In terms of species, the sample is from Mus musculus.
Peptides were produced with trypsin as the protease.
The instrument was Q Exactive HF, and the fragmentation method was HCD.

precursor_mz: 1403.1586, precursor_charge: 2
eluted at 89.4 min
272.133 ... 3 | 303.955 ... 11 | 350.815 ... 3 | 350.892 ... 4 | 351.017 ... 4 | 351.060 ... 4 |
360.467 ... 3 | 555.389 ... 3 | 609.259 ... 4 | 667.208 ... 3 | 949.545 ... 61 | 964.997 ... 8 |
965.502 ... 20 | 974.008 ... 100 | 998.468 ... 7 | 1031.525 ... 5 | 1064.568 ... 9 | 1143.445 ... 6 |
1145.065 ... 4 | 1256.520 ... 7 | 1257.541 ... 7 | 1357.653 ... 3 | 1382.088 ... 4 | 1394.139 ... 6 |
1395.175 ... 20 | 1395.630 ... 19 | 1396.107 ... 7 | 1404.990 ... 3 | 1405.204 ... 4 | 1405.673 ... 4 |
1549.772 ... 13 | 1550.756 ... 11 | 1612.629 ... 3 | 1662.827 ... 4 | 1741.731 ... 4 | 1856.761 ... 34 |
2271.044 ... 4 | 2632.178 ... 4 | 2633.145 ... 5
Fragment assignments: no assignments
Proposed sequence: no confident match
Precursor neutral mass: 2804.303 Da